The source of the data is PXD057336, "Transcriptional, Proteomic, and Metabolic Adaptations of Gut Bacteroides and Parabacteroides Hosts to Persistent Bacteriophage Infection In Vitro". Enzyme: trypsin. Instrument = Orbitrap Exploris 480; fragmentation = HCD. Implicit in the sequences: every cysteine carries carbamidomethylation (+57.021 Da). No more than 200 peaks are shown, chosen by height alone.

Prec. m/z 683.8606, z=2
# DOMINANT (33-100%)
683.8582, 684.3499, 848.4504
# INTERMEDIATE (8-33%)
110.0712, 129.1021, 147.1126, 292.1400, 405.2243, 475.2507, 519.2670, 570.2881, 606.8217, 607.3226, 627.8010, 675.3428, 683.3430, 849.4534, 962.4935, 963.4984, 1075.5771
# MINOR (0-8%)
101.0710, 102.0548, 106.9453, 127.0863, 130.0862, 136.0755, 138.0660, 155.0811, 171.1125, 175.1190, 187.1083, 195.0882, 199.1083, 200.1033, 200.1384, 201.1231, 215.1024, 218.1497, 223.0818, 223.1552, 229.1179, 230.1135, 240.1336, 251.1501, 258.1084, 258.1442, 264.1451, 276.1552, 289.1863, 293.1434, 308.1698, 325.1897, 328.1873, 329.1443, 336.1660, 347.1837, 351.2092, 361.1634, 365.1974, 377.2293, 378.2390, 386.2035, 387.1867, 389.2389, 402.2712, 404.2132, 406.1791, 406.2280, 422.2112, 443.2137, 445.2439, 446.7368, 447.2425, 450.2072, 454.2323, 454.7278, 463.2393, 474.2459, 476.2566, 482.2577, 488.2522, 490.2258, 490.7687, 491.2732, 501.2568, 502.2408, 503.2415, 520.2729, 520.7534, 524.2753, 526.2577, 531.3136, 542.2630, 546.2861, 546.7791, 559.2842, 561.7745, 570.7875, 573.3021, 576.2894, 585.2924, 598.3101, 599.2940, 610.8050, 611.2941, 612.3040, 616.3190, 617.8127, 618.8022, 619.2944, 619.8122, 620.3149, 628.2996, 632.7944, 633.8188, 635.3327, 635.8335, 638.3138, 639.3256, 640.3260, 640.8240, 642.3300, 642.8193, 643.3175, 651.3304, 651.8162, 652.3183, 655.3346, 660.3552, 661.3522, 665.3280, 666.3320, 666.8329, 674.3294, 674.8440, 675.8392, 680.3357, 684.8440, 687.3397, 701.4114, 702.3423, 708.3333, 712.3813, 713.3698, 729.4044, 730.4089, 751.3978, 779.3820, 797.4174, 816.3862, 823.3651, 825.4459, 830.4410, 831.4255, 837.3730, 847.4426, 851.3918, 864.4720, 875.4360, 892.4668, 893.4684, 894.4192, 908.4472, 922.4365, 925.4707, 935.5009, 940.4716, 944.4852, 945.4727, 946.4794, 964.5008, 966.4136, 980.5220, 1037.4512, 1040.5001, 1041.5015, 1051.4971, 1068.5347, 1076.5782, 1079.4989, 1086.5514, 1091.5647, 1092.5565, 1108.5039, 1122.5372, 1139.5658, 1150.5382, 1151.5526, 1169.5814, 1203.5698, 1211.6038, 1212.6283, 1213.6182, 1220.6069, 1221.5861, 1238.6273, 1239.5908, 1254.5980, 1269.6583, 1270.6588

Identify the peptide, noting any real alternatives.
* PGHINPLYAQEK, probability 0.99

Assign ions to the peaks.
| m/z | ion |
|---|---|
| 683.8582 | parent++ |
| 848.4504 | y(7) |
| 962.4935 | y(8) |
| 292.1400 | b(3) |
| 110.0712 | immonium H |
| 606.8217 | y(10)++ |
| 963.4984 | y(8) isotope |
| 1075.5771 | y(9) |
| 147.1126 | y(1) |
| 405.2243 | b(4) |
| 519.2670 | b(5) |
| 607.3226 | y(10)++ isotope |
| 849.4534 | y(7) isotope |
| 129.1021 | y(1)-H2O |
| 475.2507 | y(4) |
| 675.3428 | parent-NH3++ |
| 377.2293 | a(4) |
| 638.3138 | y(5) |
| 1076.5782 | y(9) isotope |
| 276.1552 | y(2) |
| 635.3327 | y(11)++ |
| 130.0862 | y(1)-NH3 |
| 502.2408 | b(5)-NH3 |
| 258.1442 | y(2)-H2O |
| 892.4668 | b(8) |
| 251.1501 | int HI |
| 729.4044 | b(7) |
| 1091.5647 | b(10) |
| 223.1552 | int HI-CO |
| 675.8392 | parent-NH3++ isotope |
| 195.0882 | int GH |
| 404.2132 | y(3) |
| 635.8335 | y(11)++ isotope |
| 1220.6069 | b(11) |
| 387.1867 | y(3)-NH3 |
| 945.4727 | y(8)-NH3 |
| 136.0755 | immonium Y |
| 491.2732 | a(5) |
| 101.0710 | immonium Q |
| 293.1434 | b(3) isotope |
| 893.4684 | b(8) isotope |
| 964.5008 | y(8) 2nd isotope |
| 386.2035 | y(3)-H2O |
| 751.3978 | y(6) |
| 520.2729 | b(5) isotope |
| 308.1698 | int GHI |
| 702.3423 | int PLYAQE |
| 446.7368 | b(8)++ |
| 476.2566 | y(4) isotope |
| 503.2415 | b(5)-NH3 isotope |
| 1212.6283 | y(10) |
| 155.0811 | b(2) |
| 573.3021 | int PLYAQ |
| 422.2112 | int GHIN |
| 264.1451 | a(3) |
| 258.1084 | int QE |
| 127.0863 | a(2) |
| 1269.6583 | y(11) |
| 610.8050 | b(11)++ |
| 944.4852 | y(8)-H2O |
| 831.4255 | y(7)-NH3 |
| 616.3190 | b(6) |
| 712.3813 | b(7)-NH3 |
| 406.2280 | b(4) isotope |
| 864.4720 | a(8) |
| 946.4794 | y(8)-NH3 isotope |
| 325.1897 | int INP |
| 730.4089 | b(7) isotope |
| 482.2577 | b(9)++ |
| 546.2861 | b(10)++ |
| 830.4410 | y(7)-H2O |
| 200.1033 | int AQ |
| 102.0548 | immonium E |
| 488.2522 | int NPLY |
| 599.2940 | b(6)-NH3 |
| 501.2568 | b(5)-H2O |
| 1270.6588 | y(11) isotope |
| 701.4114 | a(7) |
| 329.1443 | int AQE |
| 230.1135 | int QE-CO |
| 875.4360 | b(8)-NH3 |
| 598.3101 | b(6)-H2O |
| 445.2439 | int PLYA |
| 447.2425 | b(8)++ isotope |
| 1203.5698 | b(11)-NH3 |